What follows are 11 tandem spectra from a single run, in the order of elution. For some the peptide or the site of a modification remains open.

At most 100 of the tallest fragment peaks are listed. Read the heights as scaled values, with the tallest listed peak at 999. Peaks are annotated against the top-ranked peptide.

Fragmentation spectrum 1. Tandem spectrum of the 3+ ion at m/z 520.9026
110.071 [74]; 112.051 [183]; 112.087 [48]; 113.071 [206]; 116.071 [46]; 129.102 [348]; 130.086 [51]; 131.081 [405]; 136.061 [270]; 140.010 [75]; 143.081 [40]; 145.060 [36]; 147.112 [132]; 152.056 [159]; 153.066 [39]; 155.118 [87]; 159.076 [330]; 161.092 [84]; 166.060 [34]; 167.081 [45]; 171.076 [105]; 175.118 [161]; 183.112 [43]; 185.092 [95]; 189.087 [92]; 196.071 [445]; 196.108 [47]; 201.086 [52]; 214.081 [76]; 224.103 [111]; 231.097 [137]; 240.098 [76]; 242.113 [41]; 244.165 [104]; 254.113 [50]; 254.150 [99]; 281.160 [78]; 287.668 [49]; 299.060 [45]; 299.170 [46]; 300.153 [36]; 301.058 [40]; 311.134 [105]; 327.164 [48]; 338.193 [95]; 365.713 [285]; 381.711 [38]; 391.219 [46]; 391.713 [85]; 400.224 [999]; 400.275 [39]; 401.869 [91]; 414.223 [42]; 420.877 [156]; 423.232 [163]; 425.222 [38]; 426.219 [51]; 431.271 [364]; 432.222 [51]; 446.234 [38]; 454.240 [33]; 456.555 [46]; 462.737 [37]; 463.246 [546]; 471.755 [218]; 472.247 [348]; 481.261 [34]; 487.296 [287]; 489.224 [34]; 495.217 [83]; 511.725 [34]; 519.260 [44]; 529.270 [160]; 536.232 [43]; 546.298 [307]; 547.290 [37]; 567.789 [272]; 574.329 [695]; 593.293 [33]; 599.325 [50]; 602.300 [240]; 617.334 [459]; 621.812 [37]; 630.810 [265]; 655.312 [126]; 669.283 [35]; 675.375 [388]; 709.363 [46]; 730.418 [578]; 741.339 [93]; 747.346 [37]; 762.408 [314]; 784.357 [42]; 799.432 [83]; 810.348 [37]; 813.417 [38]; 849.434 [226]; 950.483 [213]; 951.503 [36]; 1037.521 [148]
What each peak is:
574.329: y5
131.081: a2
675.375: y6
129.102: y1-H2O
159.076: b2
762.408: y7
487.296: y4
567.789: y11^2
602.300: y12-H3PO4^2
849.434: y8
950.483: y9
1037.521: y10
147.112: y1
244.165: y2
338.193: y6^2
130.086: y1-NH3
432.222: internal-TSSR
287.668: y5^2
112.087: imm R-NH3
519.260: y10^2
242.113: b3-H2O
425.222: y8^2
381.711: y7^2
Proposed sequence: ASTS(ph)PSTSSTSSRPK, 0.95
PTMs: phosphorylation on S4
Formula: C58H102N19O29P
Monoisotopic mass: 1559.6828 Da

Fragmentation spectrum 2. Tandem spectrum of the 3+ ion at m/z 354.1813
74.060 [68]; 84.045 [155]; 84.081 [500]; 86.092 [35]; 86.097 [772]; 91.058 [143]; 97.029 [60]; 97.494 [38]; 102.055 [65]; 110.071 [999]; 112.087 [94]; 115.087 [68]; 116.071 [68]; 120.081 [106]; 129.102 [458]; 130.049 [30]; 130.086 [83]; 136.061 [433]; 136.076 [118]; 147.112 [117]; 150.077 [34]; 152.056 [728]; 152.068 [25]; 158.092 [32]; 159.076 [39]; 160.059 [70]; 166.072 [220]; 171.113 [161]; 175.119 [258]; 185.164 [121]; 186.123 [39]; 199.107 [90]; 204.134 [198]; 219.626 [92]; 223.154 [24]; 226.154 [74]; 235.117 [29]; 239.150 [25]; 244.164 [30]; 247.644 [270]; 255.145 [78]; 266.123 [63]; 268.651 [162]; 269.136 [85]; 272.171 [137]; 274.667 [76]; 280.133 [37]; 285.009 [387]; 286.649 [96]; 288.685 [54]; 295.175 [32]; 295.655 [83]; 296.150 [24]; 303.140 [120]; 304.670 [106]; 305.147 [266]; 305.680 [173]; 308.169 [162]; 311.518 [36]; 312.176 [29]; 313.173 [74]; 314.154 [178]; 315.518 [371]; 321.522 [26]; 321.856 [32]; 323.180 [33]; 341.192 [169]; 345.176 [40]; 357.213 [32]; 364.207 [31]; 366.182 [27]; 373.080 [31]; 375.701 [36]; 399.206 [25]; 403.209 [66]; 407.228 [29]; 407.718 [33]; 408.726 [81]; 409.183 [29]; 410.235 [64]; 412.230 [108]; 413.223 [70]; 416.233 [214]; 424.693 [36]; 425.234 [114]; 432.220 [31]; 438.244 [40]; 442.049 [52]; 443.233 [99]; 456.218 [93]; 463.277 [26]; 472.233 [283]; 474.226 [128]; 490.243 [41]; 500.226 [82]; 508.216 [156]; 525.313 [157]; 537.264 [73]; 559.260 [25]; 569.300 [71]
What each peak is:
110.071: imm H
86.097: imm L/I
84.081: imm K-NH3
129.102: y1-H2O
204.134: y2
341.192: y3
525.313: b5-H3PO4
474.226: y8^2
185.164: a2
303.140: b5-H2O^2
147.112: y1
425.234: y8-H3PO4^2
112.087: imm R-NH3
219.626: y4^2
130.086: y1-NH3
408.726: b8-H3PO4^2
74.060: y1^2
438.244: y4
186.123: y2-H2O
375.701: y7-H3PO4^2
424.693: y7^2
323.180: y3-H2O
321.856: p-H3PO4^3 M+1
321.522: p-H3PO4^3
Proposed sequence: LVRSS(ph)PHGK, 0.80 or LVRS(ph)SPHGK, 0.15
Same sequence; the site is what is uncertain.

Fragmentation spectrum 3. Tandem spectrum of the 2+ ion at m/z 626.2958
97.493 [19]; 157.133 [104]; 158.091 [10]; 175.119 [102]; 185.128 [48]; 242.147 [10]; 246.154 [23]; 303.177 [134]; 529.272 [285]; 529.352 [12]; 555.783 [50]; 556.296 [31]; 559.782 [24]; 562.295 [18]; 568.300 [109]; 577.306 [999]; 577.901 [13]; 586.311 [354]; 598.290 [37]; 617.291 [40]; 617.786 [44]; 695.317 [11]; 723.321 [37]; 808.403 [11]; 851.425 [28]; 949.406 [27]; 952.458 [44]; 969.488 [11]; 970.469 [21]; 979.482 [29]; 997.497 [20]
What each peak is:
577.306: p-H3PO4^2
529.272: y5
303.177: y3
157.133: a2
175.119: y1
185.128: b2
617.786: p-NH3^2
617.291: p-H2O^2
598.290: y6-H3PO4
723.321: b7
979.482: b11-H3PO4
851.425: b9-H3PO4
949.406: b9
246.154: y2
969.488: y10-H3PO4
158.091: y1-NH3
242.147: b3
Proposed sequence: ALGSARS(ph)PEGAR, 0.90 or ALGS(ph)ARSPEGAR, 0.05
Same sequence; the site is what is uncertain.
PTMs: phosphorylation on S7
Formula: C47H83N18O20P
Monoisotopic mass: 1250.5769 Da
Protein's organism: Macaca mulatta

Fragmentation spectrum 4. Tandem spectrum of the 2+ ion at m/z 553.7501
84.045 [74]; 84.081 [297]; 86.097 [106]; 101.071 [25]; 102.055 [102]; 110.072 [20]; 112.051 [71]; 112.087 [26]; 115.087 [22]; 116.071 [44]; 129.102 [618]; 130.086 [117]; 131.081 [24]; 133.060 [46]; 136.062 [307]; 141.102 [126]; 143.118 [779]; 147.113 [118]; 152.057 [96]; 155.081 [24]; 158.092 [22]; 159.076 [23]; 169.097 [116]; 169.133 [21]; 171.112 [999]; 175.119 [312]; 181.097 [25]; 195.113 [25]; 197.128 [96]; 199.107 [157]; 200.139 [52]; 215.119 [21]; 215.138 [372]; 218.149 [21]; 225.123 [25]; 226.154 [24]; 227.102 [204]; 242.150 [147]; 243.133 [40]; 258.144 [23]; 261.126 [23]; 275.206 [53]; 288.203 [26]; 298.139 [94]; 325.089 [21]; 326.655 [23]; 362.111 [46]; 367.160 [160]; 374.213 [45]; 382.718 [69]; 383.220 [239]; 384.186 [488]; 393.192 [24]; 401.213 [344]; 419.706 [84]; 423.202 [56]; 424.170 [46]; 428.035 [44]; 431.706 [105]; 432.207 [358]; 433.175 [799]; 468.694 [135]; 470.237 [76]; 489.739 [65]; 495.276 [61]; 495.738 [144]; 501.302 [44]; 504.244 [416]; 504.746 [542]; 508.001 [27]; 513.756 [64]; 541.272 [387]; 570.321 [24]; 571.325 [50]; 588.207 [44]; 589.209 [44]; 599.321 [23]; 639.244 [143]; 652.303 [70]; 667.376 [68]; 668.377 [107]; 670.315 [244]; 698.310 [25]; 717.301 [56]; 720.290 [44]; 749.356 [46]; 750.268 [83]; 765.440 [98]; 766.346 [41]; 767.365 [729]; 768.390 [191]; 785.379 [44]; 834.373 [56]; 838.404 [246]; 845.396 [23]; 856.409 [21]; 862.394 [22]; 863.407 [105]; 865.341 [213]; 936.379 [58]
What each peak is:
171.112: b2
433.175: y7^2
143.118: a2
767.365: y7-H3PO4
384.186: y3-NH3
541.272: y5-H3PO4
401.213: y3
175.119: y1
838.404: y8-H3PO4
670.315: y6-H3PO4
865.341: y7
227.102: internal-PE
199.107: internal-PE-CO
242.150: b3
639.244: y5
468.694: y8^2
141.102: internal-AP-CO
169.097: internal-AP
102.055: imm E
298.139: internal-APE
419.706: y8-H3PO4^2
470.237: y4-H3PO4
84.045: imm E-H2O
936.379: y8
424.170: y7-H2O^2
112.087: imm R-NH3
158.092: y1-NH3
Proposed sequence: AVAPEAS(ph)PER, 0.99
PTMs: phosphorylation on S7
Formula: C43H72N13O19P
Monoisotopic mass: 1105.4805 Da
Protein's organism: Macaca mulatta

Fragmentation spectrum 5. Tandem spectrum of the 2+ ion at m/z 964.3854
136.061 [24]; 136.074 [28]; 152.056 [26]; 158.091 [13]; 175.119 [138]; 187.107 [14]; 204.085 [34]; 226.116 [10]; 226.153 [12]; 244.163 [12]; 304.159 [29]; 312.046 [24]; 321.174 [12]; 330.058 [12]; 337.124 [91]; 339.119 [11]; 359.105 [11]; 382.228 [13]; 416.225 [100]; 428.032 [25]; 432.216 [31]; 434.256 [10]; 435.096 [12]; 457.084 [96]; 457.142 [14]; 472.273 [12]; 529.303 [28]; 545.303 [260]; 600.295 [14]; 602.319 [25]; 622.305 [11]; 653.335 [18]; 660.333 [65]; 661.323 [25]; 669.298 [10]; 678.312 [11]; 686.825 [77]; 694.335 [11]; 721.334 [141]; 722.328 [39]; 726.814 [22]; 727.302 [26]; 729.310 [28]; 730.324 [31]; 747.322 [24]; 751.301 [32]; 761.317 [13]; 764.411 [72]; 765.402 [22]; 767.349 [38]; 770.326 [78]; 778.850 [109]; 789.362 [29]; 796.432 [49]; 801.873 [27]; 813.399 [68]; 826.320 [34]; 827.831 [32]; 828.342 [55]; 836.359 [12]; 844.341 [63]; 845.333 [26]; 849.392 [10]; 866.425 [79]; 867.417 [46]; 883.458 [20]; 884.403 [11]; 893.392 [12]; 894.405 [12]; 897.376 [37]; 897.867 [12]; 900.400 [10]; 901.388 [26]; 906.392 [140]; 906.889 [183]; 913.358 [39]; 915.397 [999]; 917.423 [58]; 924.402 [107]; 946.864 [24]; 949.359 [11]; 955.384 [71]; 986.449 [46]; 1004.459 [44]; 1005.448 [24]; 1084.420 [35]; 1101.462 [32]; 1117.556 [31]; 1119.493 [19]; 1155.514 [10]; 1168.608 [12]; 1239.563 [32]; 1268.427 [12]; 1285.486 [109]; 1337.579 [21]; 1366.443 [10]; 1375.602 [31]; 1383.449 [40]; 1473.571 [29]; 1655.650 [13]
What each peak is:
915.397: p-H3PO4^2
545.303: y4
721.334: y12-H3PO4^2
175.119: y1
1285.486: b12-H3PO4
778.850: y13-H3PO4^2
770.326: y12^2
955.384: p-H2O^2
660.333: y5
844.341: b8
917.423: y7
828.342: b15-H3PO4^2
986.449: y8-H3PO4
1383.449: b12
913.358: b9-H3PO4
1084.420: y8
826.320: b8-H2O
1101.462: y9-H3PO4
827.831: y13^2
432.216: y3
789.362: y6
304.159: y2
729.310: b7
726.814: y11^2
1655.650: b15-H3PO4
158.091: y1-NH3
761.317: y12-H2O^2
836.359: y14-H3PO4^2
1268.427: b11
900.400: y7-NH3
1366.443: b12-NH3
Proposed sequence: GTDDSPRDS(ph)QEDLQER, 0.80 or GTDDS(ph)PRDSQEDLQER, 0.20
Same sequence; the site is what is uncertain.
Protein's organism: Macaca mulatta

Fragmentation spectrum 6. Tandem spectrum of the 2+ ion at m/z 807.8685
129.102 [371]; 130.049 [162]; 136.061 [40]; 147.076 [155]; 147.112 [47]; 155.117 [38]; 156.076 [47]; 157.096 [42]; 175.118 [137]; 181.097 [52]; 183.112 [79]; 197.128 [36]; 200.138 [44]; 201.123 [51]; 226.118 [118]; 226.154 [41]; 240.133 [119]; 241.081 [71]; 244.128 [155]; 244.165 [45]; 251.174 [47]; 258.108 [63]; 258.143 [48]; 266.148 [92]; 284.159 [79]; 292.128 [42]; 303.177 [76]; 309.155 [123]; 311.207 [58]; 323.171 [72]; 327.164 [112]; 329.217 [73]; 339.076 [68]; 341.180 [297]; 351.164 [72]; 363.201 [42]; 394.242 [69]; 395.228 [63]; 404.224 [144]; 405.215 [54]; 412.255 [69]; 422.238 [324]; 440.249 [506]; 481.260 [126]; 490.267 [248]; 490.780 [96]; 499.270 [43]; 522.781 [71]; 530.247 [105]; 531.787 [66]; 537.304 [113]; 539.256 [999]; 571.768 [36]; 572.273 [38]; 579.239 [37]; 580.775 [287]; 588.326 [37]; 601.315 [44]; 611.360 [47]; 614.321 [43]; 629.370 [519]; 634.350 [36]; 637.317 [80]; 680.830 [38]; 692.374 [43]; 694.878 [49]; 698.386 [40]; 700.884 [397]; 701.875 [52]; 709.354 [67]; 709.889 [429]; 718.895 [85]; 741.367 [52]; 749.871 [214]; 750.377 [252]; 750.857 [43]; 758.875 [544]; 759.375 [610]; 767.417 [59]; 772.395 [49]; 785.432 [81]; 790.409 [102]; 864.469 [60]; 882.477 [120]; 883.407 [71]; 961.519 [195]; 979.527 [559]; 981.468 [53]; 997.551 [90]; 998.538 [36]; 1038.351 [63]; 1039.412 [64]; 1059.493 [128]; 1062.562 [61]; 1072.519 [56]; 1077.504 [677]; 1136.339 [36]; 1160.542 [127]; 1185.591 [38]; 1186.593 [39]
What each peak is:
539.256: y9^2
1077.504: y9
759.375: p-H3PO4^2 M+1
979.527: y9-H3PO4
758.875: p-H3PO4^2
629.370: y5
440.249: b5-H3PO4
129.102: a2
580.775: y10-H3PO4^2
490.267: y9-H3PO4^2
244.128: b3
404.224: y3
175.118: y1
1059.493: y9-H2O
1160.542: y10-H3PO4
882.477: y8-H3PO4
240.133: internal-GSL-H2O
226.118: b3-H2O
537.304: b6-H3PO4
530.247: y9-H2O^2
637.317: y11-H3PO4^2
183.112: internal-SL-H2O
303.177: y2
883.407: y7
201.123: internal-SL
258.143: internal-GSL
611.360: y5-H2O
157.096: b2
226.154: internal-PK
698.386: y6-H3PO4
680.830: y12-H3PO4^2
634.350: b7-H3PO4
Proposed sequence: VGSLT(ph)PPSS(ph)PKTQR, 0.95
PTMs: phosphorylation on T5 and phosphorylation on S9
Formula: C62H109N19O27P2
Monoisotopic mass: 1613.7216 Da

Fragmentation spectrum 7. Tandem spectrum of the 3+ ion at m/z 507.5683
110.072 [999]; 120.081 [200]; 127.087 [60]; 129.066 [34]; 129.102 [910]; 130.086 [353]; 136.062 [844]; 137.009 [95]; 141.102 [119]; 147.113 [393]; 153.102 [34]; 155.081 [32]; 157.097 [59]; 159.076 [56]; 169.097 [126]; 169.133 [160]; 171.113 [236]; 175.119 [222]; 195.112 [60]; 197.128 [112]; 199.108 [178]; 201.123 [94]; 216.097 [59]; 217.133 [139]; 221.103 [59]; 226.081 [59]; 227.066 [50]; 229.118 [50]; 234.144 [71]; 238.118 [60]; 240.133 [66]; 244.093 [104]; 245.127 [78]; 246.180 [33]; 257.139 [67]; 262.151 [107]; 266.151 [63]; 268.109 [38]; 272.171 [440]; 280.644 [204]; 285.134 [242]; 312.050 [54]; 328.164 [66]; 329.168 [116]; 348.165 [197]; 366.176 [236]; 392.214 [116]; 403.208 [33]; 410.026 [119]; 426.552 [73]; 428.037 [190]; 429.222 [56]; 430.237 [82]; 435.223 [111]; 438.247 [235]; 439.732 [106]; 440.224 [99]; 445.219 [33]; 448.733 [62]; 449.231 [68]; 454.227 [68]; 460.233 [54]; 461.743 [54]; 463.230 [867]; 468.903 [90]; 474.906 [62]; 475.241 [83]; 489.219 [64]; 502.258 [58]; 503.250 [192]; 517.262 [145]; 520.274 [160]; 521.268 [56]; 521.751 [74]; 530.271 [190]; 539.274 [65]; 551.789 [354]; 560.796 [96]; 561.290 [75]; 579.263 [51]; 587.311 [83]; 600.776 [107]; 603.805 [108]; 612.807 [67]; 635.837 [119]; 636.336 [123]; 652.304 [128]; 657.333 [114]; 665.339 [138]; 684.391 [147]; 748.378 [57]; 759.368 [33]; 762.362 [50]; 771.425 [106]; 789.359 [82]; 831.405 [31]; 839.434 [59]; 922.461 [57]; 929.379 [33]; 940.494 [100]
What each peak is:
110.072: imm H
129.102: y1-H2O
147.113: y1
130.086: y1-NH3
171.113: a2
120.081: imm F
503.250: y5-NH3
199.108: b2
520.274: y5
329.168: y6^2
392.214: y4
657.333: y6
940.494: y9-H3PO4
475.241: p-H3PO4^3 M+1
234.144: y2
612.807: y11-H3PO4^2
328.164: b3-H2O
539.274: y10-H3PO4^2
474.906: p-H3PO4^3
839.434: y8-H3PO4
502.258: y5-H2O
579.263: y10-H2O^2
Proposed sequence: TPFHTS(ph)LHQGTSK, 0.75 or TPFHT(ph)SLHQGTSK, 0.25
Same sequence; the site is what is uncertain.

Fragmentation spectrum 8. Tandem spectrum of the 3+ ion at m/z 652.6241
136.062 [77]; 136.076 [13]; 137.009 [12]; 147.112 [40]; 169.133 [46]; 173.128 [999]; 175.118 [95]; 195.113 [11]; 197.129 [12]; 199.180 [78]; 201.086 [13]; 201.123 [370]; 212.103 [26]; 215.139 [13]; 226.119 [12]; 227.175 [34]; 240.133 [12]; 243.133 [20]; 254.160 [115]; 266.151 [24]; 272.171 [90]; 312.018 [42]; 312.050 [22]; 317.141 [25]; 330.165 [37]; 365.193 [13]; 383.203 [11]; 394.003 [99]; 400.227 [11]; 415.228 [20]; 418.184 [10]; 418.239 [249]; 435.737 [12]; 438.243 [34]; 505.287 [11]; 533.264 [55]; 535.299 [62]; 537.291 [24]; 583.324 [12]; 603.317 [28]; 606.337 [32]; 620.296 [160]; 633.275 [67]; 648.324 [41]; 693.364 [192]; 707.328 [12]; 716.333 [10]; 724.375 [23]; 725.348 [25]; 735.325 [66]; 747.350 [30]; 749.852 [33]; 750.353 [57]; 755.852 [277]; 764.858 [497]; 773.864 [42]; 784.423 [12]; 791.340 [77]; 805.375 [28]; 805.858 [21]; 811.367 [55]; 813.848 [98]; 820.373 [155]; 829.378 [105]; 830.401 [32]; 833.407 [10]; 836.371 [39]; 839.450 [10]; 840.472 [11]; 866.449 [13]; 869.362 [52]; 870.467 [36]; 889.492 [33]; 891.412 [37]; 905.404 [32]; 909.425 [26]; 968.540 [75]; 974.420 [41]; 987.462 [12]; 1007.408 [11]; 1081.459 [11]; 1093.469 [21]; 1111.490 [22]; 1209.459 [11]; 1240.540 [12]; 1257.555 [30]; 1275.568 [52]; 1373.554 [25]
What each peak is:
173.128: a2
764.858: y14-H3PO4^2
201.123: b2
418.239: y4
620.296: y6
254.160: internal-PR
829.378: y15-H3PO4^2
813.848: y14^2
175.118: y1
735.325: y7
533.264: y5
869.362: y15-H2O^2
836.371: y8
330.165: b3
537.291: internal-PRPW
243.133: internal-LE
365.193: internal-EPR-H2O
215.139: internal-LE-CO
866.449: b7
583.324: b5
383.203: internal-EPR
400.227: y4-H2O
716.333: y13-H3PO4^2
Proposed sequence: SLEPRPWS(ph)STDSDGSVR, 0.50 or SLEPRPWSS(ph)TDSDGSVR, 0.50
Same sequence; the site is what is uncertain.

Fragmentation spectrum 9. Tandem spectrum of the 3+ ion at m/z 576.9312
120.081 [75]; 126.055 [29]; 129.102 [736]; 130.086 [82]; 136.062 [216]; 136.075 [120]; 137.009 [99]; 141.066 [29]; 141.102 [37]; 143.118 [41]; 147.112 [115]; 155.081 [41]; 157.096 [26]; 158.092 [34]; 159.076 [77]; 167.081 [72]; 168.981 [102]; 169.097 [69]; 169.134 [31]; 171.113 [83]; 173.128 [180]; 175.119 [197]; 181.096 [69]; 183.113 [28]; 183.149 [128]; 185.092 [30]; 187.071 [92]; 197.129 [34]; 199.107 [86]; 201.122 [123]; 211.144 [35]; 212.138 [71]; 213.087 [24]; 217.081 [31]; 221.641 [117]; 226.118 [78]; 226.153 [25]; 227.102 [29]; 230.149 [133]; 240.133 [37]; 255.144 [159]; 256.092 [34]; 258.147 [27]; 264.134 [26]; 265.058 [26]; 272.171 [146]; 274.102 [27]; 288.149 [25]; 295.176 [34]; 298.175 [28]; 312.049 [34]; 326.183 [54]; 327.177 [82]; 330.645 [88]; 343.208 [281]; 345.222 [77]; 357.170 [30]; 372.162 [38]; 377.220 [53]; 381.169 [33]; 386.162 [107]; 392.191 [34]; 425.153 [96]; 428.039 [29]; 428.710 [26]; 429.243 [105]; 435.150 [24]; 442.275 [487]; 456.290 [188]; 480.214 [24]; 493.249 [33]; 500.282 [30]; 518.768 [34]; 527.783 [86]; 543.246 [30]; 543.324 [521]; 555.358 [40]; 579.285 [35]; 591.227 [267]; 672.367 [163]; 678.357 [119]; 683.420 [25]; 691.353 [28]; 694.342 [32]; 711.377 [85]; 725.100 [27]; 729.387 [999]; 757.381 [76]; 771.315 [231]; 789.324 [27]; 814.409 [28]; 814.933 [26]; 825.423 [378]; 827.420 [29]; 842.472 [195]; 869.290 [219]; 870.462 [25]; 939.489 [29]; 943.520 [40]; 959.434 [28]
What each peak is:
729.387: y7
543.324: y5
343.208: y3
591.227: b5-H3PO4
869.290: b7-H2O
175.119: y1
842.472: y8
456.290: y4
672.367: y6
255.144: y2-NH3
272.171: y2
425.153: b3
711.377: y7-H2O
327.177: b3-H3PO4
326.183: y3-NH3
943.520: y9
158.092: y1-NH3
256.092: internal-GES-H2O
543.246: y14^3
959.434: b9-H3PO4
789.324: b7-H3PO4
274.102: internal-GES
435.150: b7-H2O^2
Proposed sequence: TRS(ph)PS(ph)PTLGESLAPR, 0.75 or T(ph)RSPS(ph)PTLGESLAPR, 0.25
Same sequence; the site is what is uncertain.

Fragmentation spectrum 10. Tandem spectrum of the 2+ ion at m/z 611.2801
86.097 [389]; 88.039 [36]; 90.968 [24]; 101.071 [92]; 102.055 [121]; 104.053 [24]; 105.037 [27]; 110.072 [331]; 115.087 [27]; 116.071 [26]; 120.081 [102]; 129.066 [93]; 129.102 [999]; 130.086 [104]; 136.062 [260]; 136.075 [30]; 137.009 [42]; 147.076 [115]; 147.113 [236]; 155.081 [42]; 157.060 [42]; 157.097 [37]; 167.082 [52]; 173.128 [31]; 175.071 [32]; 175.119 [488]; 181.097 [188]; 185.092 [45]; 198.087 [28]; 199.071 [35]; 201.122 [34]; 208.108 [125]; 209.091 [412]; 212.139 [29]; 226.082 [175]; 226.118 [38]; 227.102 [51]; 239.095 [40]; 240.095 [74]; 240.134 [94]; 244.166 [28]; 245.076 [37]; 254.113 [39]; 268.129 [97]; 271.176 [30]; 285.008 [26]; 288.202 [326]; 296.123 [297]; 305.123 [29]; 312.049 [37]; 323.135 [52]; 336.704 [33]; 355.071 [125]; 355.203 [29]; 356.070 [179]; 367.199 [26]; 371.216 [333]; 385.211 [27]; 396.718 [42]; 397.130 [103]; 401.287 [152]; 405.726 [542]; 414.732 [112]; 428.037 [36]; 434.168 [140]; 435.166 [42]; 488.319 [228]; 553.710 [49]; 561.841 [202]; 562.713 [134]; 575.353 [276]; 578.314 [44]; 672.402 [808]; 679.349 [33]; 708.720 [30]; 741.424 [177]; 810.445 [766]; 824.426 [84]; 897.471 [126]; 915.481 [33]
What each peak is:
672.402: y6
175.119: y1
209.091: b2
86.097: imm L/I
371.216: y7-H3PO4^2
288.202: y2
296.123: b3
575.353: y5
488.319: y4
181.097: a2
741.424: y7-H3PO4
401.287: y3
414.732: y8-H3PO4^2
268.129: a3
101.071: imm Q
915.481: y9-H3PO4
336.704: y6^2
271.176: y2-NH3
Proposed sequence: (pyro)-QPSSS(ph)PSSIIR, 0.99
PTMs: cyclisation to pyroglutamate on the N-terminus and phosphorylation on S5
Formula: C48H81N14O21P
Monoisotopic mass: 1220.5438 Da

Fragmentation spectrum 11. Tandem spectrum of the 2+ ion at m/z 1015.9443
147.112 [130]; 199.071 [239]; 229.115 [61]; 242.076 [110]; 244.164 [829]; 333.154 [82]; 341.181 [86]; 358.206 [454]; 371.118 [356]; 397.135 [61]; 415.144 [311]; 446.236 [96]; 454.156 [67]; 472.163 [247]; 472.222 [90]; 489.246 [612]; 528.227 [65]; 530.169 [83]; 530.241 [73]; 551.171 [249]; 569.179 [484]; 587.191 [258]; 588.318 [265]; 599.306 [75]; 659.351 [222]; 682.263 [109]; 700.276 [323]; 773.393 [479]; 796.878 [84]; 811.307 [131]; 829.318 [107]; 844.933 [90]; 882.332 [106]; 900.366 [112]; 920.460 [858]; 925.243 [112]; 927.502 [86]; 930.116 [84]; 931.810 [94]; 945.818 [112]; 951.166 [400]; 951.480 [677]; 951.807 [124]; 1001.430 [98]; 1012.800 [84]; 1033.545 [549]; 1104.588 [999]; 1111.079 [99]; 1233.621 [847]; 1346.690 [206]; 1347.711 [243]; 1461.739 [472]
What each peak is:
1104.588: y10
920.460: y8
1233.621: y11
244.164: y2
489.246: y4
1033.545: y9
773.393: y7
1461.739: y13
358.206: y3
371.118: b4-H3PO4
700.276: b7-H3PO4
588.318: y5
587.191: b6-H3PO4
472.163: b5-H3PO4
659.351: y6
147.112: y1
242.076: b3-H3PO4
829.318: b8-H3PO4
446.236: internal-ALFN
472.222: y4-NH3
341.181: y3-NH3
333.154: internal-FNA
229.115: internal-DL
Proposed sequence: GDS(ph)ETDLEALFNAVMNPK, 0.95
PTMs: phosphorylation on S3
Formula: C83H132N21O34PS
Monoisotopic mass: 2029.8704 Da

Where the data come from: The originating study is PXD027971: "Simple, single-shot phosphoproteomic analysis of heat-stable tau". Species listed for the study: Macaca mulatta and Rattus norvegicus. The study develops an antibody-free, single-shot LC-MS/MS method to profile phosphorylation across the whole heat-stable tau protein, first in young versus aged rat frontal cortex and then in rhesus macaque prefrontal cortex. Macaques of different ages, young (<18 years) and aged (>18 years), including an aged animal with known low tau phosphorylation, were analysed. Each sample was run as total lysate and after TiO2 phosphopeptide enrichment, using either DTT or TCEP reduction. Protein digestion was performed with trypsin. What were the spectra measured on? Q Exactive.